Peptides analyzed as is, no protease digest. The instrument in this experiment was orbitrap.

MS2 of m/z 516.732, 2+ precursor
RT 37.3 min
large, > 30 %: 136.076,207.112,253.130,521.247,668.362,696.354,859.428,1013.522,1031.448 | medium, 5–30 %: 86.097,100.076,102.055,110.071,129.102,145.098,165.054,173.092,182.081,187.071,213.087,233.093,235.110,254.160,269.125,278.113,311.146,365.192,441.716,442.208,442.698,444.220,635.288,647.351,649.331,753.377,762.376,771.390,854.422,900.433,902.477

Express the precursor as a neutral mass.
Neutral mass = 2 × (m/z − 1.00728) = 1031.449 Da.

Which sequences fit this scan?
#1 AYYNPGNPH (99%)

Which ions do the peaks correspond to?
253.130 (y2), 521.247 (y5), 635.288 (y6), 235.110 (b2), 207.112 (a2), 269.125 (int NPG), 110.071 (Imm-H), 136.076 (Imm-Y)